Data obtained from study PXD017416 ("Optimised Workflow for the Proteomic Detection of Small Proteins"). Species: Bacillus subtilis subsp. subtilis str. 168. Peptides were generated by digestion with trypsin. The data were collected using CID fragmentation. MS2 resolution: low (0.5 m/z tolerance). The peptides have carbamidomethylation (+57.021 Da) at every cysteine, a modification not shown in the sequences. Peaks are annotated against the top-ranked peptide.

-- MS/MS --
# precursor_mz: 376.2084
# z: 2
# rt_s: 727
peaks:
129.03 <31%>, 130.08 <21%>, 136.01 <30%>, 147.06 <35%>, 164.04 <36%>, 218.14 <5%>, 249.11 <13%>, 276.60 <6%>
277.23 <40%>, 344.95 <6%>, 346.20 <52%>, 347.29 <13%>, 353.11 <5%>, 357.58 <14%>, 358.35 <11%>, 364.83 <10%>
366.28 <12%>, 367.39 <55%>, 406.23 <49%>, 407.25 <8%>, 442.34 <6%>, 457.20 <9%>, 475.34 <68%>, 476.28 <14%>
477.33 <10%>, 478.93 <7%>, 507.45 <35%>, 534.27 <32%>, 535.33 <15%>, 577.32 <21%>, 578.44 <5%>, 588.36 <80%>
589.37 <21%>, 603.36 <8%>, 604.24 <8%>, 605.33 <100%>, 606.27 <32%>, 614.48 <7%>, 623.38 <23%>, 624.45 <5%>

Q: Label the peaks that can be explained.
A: {"147.06": "y1 +K", "218.14": "y2 +A", "346.20": "y4 +AG", "475.34": "y5 +E", "588.36": "y6 +L", "164.04": "b1 +[Delta:H(2)C(2)]-H", "277.23": "b2 +L", "406.23": "b3 +E", "534.27": "b5 +AG", "605.33": "b6 +A", "129.03": "y1-18", "457.20": "y5-18", "136.01": "a1", "249.11": "a2", "577.32": "a6", "367.39": "prec-18(2+)", "407.25": "b3 iso1", "476.28": "y5 iso1", "535.33": "b5 iso1", "589.37": "y6 iso1", "606.27": "b6 iso1"}

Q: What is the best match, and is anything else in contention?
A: {"[Delta:H(2)C(2)]-HLEAGAK": "85%", "another sequence or form": "15%"}

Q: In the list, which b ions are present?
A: b1, b2, b3, b5 and b6.